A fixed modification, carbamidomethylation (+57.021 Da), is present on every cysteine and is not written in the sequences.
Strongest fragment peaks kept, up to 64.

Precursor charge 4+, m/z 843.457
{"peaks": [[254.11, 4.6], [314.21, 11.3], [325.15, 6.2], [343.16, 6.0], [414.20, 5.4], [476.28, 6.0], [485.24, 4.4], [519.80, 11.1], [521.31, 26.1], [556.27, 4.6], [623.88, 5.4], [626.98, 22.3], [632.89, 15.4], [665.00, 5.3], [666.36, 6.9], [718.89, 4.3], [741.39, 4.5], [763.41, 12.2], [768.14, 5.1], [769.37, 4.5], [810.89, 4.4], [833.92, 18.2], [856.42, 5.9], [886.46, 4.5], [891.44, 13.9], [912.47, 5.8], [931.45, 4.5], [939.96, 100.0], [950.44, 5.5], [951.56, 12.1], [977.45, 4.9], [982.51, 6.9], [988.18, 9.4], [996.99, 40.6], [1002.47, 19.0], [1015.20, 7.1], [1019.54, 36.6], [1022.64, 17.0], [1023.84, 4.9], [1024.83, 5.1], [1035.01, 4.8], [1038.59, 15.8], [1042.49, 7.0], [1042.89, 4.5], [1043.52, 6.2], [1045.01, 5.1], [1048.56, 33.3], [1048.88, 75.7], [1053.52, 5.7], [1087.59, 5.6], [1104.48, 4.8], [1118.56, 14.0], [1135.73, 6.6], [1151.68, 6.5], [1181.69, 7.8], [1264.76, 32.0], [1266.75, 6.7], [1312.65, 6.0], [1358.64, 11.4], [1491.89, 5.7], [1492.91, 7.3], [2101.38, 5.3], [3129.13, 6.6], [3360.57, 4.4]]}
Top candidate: LLSPGARLITIEINPDCAAITQRMVDFAGVK via the M+1 peak
Est. probability: 90%
Competing matches: none
PTMs: only the fixed ones | Bond coverage: 10 of 30 | Measured neutral mass: 3369.799 Da (M+1 peak)
What each peak is: y5 (521.31); y15²⁺ (833.92); y15³⁺ (556.27); y16²⁺ (891.44); y17²⁺ (939.96); y17³⁺ (626.98); y18²⁺ (996.99); y18³⁺ (665.00); y19²⁺ (1053.52); y28³⁺ (1019.54); y29³⁺ (1048.56); b3 (314.21); b10 (1022.64); b11 (1135.73); b12 (1264.76); b12²⁺ (632.89); b14 (1491.89); y17-NH3²⁺ (931.45); y19-NH3²⁺ (1045.01); b12-H2O²⁺ (623.88); y29³⁺ 13C (1048.88); b14 13C (1492.91)

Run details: Source species: Homo sapiens. Sample conditions: strain: U2OS; treatment: untreated; time: 0 h; extract: His10-SUMO-2 conjugate purification (denaturing). The sample was digested using trypsin. The data were collected using HCD fragmentation.